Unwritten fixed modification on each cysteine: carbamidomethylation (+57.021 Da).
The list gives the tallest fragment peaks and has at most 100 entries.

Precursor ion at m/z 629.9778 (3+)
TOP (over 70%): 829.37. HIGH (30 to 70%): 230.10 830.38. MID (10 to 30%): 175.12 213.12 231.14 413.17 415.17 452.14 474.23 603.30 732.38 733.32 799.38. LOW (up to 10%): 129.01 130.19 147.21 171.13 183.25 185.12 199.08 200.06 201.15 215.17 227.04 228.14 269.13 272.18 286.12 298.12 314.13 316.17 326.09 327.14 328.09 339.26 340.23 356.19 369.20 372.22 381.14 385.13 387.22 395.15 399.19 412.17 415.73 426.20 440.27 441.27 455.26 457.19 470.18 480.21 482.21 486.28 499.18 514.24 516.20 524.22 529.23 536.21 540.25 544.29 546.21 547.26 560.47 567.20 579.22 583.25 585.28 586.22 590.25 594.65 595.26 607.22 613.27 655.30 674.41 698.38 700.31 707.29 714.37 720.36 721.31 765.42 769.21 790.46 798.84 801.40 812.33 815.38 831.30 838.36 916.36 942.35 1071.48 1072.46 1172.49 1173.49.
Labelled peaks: y7 at 829.37, y7 isotope at 830.38, y5 or b6 at 603.30, y7(2+) at 415.17, y6 at 732.38, y1 at 175.12, y6 isotope at 733.32, y4 at 474.23, b3-18 at 298.12, b6-18 or y5-18 at 585.28, b5-17 at 499.18, b11(2+) at 579.22, y9 at 1071.48, y6-18 at 714.37, b4-18 at 369.20, b5 at 516.20, y4-17 at 457.19, y10 at 1172.49, b3 at 316.17, y7-17 at 812.33, b4 at 387.22, y9 isotope at 1072.46, b7-18 at 698.38
Peptide call: DSLAESITELPEEEAVR (99%)
Intensity explained: 39% | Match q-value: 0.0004 | Protein's organism: Trichodesmium erythraeum | Precursor neutral mass: 1886.912 Da | Stretches of unproven order: D1-L3, S6-I7, E9-L10, E14-V16

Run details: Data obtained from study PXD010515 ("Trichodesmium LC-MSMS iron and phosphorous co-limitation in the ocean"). Source organism: Trichodesmium erythraeum IMS101. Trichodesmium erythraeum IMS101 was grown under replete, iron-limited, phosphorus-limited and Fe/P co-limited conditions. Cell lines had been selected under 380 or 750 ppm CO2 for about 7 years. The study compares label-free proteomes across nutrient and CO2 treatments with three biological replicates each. Proteins extracted, embedded in polyacrylamide tube gel, reduced, alkylated, trypsin digested, peptides extracted; label-free LC-MS/MS on Orbitrap Fusion. Sample conditions: strain: IMS101. Proteins were proteolysed with trypsin. The spectra were recorded on Orbitrap Fusion. Low-resolution MS/MS; allow 0.5 m/z on fragment masses.